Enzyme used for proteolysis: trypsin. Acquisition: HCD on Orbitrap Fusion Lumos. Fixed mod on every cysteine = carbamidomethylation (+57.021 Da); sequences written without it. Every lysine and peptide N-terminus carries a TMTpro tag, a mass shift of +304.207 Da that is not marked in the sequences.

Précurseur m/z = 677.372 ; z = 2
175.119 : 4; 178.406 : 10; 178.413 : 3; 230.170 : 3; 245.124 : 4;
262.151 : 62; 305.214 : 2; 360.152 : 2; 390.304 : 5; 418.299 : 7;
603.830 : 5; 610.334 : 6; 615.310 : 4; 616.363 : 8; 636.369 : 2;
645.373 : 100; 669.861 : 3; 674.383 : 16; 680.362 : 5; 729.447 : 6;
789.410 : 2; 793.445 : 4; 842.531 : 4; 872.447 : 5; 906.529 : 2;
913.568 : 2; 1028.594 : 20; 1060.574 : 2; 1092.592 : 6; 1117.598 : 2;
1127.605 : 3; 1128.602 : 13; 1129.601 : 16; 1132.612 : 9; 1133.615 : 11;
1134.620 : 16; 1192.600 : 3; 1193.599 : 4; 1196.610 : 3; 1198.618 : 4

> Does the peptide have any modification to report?
Yes, this peptide has oxidation on M2.

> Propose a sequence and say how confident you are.
LM[+15.9949]DLLADSR
Certainty: confident
Other possibilities: -

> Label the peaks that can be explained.
175.119 y1; 245.124 y2-NH3; 262.151 y2; 305.214 tag ion; 360.152 y3-NH3; 390.304 a1; 418.299 b1; 616.363 b3-CH4SO; 645.373 prec-CH4SO^2; 674.383 y6; 680.362 b3; 729.447 b4-CH4SO; 789.410 y7; 793.445 b4; 842.531 b5-CH4SO; 872.447 y8-CH4SO; 906.529 b5; 913.568 b6-CH4SO; 1028.594 b7-CH4SO; 1092.592 b7